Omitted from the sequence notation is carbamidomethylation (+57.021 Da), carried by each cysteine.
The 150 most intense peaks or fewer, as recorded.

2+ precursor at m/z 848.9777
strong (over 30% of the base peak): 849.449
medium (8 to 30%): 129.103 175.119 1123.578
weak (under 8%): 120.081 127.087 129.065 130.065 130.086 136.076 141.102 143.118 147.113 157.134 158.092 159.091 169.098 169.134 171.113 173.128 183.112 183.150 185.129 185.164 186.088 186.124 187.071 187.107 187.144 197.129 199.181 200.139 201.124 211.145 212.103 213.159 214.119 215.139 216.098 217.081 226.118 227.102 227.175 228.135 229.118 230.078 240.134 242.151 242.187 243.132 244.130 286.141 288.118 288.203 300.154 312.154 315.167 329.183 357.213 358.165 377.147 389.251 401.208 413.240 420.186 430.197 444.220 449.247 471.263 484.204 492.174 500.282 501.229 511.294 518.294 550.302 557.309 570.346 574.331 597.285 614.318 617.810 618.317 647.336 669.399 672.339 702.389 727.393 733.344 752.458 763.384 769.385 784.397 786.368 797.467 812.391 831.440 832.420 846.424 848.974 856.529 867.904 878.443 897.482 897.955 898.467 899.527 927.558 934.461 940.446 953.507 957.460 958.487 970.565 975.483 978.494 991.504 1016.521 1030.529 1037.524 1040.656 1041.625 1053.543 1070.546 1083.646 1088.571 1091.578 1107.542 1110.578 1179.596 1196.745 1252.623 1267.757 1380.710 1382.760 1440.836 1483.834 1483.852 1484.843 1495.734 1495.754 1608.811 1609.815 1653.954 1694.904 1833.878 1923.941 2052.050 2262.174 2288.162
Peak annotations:
175.119  y1 +R
288.203  y2 +L
752.458  y6
899.527  y7 +F
970.565  y8 +A
1083.646  y9 +L
1196.745  y10 +L
1267.757  y11 +A
1483.834  y13 +TD
214.119  b2 +NV
315.167  b3 +T
430.197  b4 +D
501.229  b5 +A
614.318  b6 +L
727.393  b7 +L
158.092  y1-17
484.204  b5-17
597.285  b6-17
647.336  b12-17^2+
186.124  a2
288.118  int(TDA)
300.154  int(DAL)
413.240  int(DALL)
120.081  imm(F)
1484.843  y13 13C
Match: NVTDALLAFGHK(carb)VLR
Probability: 90%
Calculated monoisotopic mass: 1695.9420 Da; Precursor mass error: -0.7 ppm; Intensity explained: 19%; Bond coverage: 10 of 14; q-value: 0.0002; Stretches of unproven order: N1-V2, G10-V13

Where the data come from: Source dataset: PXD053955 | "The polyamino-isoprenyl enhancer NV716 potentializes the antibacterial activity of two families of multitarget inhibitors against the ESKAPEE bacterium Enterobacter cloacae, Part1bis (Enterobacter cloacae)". Origin (species): Enterobacter cloacae. Conditions of this sample: strain: ATCC 23355; material: cell lysate; extract: streptavidin enrichment of click-labelled proteins. The proteins had been digested by trypsin. The data come from Q Exactive Plus. Fragment peaks have been charge-reduced to 1+ wherever their charge could be determined.